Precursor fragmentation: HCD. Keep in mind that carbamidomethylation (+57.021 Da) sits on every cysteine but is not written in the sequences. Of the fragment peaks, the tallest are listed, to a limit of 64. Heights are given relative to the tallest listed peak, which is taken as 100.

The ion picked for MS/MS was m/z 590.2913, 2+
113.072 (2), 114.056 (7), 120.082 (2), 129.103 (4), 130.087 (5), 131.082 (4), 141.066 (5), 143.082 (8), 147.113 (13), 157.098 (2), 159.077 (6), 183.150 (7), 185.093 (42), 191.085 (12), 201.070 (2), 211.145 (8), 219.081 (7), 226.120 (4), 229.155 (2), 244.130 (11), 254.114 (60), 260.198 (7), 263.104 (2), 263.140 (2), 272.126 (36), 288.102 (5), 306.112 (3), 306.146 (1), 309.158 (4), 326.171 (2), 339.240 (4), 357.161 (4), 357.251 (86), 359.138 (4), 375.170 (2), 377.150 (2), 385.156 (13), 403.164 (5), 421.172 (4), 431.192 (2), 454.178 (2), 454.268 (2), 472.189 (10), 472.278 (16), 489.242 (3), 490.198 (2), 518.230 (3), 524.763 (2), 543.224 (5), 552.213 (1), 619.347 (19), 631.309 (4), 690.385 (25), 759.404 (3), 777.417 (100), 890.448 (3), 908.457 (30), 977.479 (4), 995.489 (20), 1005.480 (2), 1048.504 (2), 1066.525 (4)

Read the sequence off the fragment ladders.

Neutral mass 1178.568 Da (precursor m/z 590.2913, 2+).

y ladder, read from the C-terminal end, beginning with water plus a proton (19.018):
y1 147.113: +128.095 = K
y2 260.198: +113.085 = L/I
y3 357.251: +97.053 = P
y4 472.278: +115.027 = D
y5 619.347: +147.069 = F
y6 690.385: +71.038 = A
y7 777.417: +87.032 = S
y8 908.457: +131.040 = M
y9 995.489: +87.032 = S
y10 1066.525: +71.036 = A
Interval from the last y ion to the full peptide (MH+): 113.05 = A with the terminal +42.01

b series from the N-terminal end, starting value H+ (1.007):
b1 114.056: +113.049 = A with the terminal +42.01
b2 185.093: +71.037 = A
b3 272.126: +87.033 = S
b4 403.164: +131.038 = M
b5 490.198: +87.034 = S

The match is the peptide (ac)-AASMSAFDPLK. Its calculated mass is 1178.564 Da. The steps do not tell L from I, so the letters chosen there are not shown by the ladders.

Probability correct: 99%
Explained peaks:
  114.06 b1
  120.08 imm(F)
  129.10 y1-H2O
  130.09 y1-NH3
  131.08 int(AS-CO)
  141.07 int(AS-H2O)
  147.11 y1
  157.10 a2
  159.08 int(AS)
  183.15 int(PL-CO)
  185.09 b2
  191.09 int(SM-CO)
  201.07 int(SM-H2O)
  211.15 int(PL)
  219.08 int(SM)
  244.13 a3
  254.11 b3-H2O
  260.20 y2
  263.10 int(FD)
  272.13 b3
  288.10 int(SMS-H2O)
  306.11 int(SMS)
  306.15 int(SAF)
  326.17 int(DPL)
  339.24 y3-H2O
  357.25 y3
  375.17 a4
  377.15 int(ASMS)
  385.16 b4-H2O
  403.16 b4
  421.17 int(SAFD)
  431.19 int(AFDP)
  454.27 y4-H2O
  472.19 b5-H2O
  472.28 y4
  489.24 y9-H2O²⁺
  490.20 b5
  524.76 y10-H2O²⁺
  543.22 b6-H2O
  619.35 y5
  690.39 y6
  759.40 y7-H2O
  777.42 y7
  890.45 y8-H2O
  908.46 y8
  977.48 y9-H2O
  995.49 y9
  1066.53 y10